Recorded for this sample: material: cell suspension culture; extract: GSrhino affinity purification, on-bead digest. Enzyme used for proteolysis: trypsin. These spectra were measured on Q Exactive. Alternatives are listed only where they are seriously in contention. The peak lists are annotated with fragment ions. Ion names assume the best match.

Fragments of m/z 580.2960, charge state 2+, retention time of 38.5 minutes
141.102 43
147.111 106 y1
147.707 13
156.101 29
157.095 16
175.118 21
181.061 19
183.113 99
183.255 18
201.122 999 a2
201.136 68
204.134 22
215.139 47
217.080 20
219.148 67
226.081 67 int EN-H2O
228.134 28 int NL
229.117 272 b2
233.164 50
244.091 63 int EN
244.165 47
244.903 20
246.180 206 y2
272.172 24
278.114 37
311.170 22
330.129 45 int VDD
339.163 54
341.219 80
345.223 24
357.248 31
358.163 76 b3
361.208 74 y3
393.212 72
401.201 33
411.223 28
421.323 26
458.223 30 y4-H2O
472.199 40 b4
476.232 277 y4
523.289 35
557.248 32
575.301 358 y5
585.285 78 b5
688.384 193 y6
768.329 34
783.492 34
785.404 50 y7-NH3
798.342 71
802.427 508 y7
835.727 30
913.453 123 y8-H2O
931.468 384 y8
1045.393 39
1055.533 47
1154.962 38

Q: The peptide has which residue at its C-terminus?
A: K = lysine.

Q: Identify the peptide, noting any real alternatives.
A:
  DLENLVDDVK (confidence 99%)

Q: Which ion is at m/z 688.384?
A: At m/z 688.384: y6, corresponding to the last 6 residues (LVDDVK), charge 1+.